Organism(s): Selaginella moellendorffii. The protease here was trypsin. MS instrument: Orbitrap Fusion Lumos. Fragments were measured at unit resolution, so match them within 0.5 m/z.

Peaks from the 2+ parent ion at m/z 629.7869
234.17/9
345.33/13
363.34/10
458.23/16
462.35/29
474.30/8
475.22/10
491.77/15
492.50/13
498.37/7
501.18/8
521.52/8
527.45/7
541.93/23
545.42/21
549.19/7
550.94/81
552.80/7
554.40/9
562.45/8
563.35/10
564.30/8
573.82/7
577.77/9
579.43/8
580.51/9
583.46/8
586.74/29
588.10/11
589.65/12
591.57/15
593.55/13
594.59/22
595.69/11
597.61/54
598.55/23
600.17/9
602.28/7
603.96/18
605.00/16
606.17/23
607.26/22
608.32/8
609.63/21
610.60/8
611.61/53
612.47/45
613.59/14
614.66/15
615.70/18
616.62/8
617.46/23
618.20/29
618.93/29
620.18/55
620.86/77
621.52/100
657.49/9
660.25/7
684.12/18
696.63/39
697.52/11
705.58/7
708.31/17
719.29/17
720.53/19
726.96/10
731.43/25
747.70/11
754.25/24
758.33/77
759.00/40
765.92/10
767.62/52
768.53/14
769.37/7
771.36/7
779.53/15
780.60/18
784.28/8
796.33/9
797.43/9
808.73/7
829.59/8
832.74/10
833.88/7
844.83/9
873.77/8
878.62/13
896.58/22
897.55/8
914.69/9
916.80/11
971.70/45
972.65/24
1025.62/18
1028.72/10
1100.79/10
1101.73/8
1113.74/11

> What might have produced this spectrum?
SAEGM[Oxidation]AAYVESK, confident, 99%

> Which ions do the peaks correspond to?
y_2 234.17
b_4 345.33
y_3 363.34
y_4 462.35
b_5-18 474.30
b_5 492.50
b_6-18 545.42
y_10^2 550.94
b_6 563.35
prec-18^2 620.86
y_6 696.63
y_6+i 697.52
y_7 767.62
y_7+i 768.53
b_8-18 779.53
b_8 797.43
b_9-18 878.62
b_9 896.58
b_9+i 897.55
y_8 914.69
y_9 971.70
y_9+i 972.65
b_10 1025.62
y_10 1100.79
y_10+i 1101.73